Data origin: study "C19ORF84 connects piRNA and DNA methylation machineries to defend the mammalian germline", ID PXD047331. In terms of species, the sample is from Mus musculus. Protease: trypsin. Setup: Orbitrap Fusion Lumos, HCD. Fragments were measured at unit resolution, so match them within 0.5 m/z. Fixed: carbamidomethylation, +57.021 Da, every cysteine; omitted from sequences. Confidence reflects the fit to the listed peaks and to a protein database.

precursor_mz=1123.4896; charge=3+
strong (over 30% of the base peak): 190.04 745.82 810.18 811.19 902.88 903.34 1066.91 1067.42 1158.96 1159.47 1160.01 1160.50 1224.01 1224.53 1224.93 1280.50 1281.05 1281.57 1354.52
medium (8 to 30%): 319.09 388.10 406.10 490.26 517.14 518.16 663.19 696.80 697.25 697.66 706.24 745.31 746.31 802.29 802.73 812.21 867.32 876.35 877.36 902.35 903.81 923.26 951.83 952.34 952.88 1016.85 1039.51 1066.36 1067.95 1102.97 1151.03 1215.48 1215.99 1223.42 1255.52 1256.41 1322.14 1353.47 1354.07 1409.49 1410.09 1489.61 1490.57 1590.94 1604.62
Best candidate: [Acetyl]-M[Oxidation]ESEQM[Oxidation]LEGQTQVAENPHSEYGLTDSVER
How sure: 99%
Next best: none
Modifications: acetylation on the N-terminus, oxidation on M1 and oxidation on M6
Error: +0.4 ppm
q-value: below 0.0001
From protein: Protein dpy-30 homolog (Dpy30, Q99LT0)
Residues: 1-29
Observed mass: 3367.447 Da
Order not shown by the fragments: E4-Q5, G9-Q10, T11-Q12, S19-E20, G22-L23, T24-D25, S26-R29
Marked peaks: y4 = 490.26 | y6 = 706.24 | y8 = 876.35 | y9 = 1039.51 | y11 = 1255.52 | y12^2 = 696.80 | y13 = 1489.61 | y13^2 = 745.31 | y14^2 = 802.73 | y15^2 = 867.32 | y16^2 = 902.35 | y17^2 = 952.34 | y19^2 = 1066.91 | y21^2 = 1159.47 | y22^2 = 1224.01 | y23^2 = 1280.50 | y24^2 = 1354.07 | b1 = 190.04 | b2 = 319.09 | b3 = 406.10 | b5 = 663.19 | b6 = 810.18 | b7 = 923.26 | b3-18 = 388.10 | b4-18 = 517.14 | b6+i = 811.19 | y11+i = 1256.41 | y13+i = 1490.57